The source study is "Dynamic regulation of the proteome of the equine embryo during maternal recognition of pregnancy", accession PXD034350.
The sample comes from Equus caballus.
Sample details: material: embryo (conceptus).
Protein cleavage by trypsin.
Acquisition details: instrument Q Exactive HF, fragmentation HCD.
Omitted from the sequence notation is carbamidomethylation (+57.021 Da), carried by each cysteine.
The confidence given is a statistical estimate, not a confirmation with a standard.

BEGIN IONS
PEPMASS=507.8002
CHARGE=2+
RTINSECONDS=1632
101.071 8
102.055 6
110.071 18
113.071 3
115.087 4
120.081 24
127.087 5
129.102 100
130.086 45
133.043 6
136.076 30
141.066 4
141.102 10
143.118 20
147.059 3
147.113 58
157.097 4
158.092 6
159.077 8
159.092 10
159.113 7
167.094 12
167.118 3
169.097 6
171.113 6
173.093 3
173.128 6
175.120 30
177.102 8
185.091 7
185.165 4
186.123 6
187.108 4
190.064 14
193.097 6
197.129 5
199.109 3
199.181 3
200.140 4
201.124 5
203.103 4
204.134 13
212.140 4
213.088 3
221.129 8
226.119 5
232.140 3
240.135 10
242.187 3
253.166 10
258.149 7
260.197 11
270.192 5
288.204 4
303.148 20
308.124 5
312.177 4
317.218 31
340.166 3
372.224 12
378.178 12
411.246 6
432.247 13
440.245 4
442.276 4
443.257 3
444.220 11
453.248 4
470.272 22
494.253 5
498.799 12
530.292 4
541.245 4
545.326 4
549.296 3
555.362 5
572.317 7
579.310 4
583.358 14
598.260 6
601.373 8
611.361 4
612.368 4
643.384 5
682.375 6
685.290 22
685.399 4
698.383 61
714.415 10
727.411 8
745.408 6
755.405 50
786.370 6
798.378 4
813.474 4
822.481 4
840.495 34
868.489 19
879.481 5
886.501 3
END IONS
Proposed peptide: LRAEIDGLK
Probability: 99%
Chemical formula: C44H79N13O14; Theoretical neutral mass: 1013.5869 Da; Matched intensity: 48%; Bond coverage: 6 of 8; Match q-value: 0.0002; Organism: Equus caballus
Fragment ions: {"imm. E": 102.055, "y1-H2O": 129.102, "y1-NH3": 130.086, "y1": 147.113, "y2-H2O": 242.187, "b2-NH3": 253.166, "y2": 260.197, "b2": 270.192, "y3": 317.218, "y4": 432.247, "a4": 442.276, "b4-NH3": 453.248, "b4": 470.272, "precursor-H2O++": 498.799, "y5": 545.326, "a5": 555.362, "b5": 583.358, "b6": 698.383, "a7": 727.411, "y7": 745.408, "b7": 755.405, "a8": 840.495, "b8": 868.489}